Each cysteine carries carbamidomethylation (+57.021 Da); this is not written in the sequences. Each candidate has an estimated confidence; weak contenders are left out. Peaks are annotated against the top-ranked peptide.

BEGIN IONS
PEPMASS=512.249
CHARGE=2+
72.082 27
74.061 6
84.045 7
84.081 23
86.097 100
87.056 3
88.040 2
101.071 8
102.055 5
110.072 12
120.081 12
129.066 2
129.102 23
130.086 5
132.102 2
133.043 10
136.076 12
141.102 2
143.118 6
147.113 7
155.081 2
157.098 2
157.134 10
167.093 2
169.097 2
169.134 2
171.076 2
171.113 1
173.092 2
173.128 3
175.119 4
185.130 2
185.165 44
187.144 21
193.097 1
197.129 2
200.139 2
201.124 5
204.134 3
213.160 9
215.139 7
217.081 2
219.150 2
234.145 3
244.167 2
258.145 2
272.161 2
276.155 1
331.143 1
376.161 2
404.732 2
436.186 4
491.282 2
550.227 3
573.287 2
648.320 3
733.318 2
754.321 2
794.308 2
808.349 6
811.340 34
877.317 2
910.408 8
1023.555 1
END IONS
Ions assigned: Imm-L/I at 86.097; a2 at 185.165; y7 at 811.340; Imm-V at 72.082; y1-18 at 129.102; Imm-K-17 at 84.081; Imm-F at 120.081; Imm-C(cam) at 133.043; b2 at 213.160; y8 at 910.408; Imm-E-18 at 84.045; y1 at 147.113; Imm-E at 102.055; y1-17 at 130.086; y3 at 436.186; y4 at 550.227; Imm-N at 87.056; y2-18 at 258.145; y6 at 754.321; internal GGFN at 376.161; y7-17 at 794.308; internal VG at 157.098; y2 at 276.155
Proposed peptide: IVGGFNCEK (99%)
PTMs: only the fixed ones
Molecular formula: C44H70N12O14S
Bond coverage: 7 of 8
Neutral mass: 1022.483 Da
Order taken from the database: G4-F5

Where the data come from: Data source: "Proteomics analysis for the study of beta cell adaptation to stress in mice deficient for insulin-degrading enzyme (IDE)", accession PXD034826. Species of origin: Mus musculus. The sample: strain: NOD; material: pancreatic islets. Cleavage enzyme: trypsin. Analysis was carried out on timsTOF. Multiply charged fragments may be listed at their singly charged m/z, since the data were charge-deconvoluted.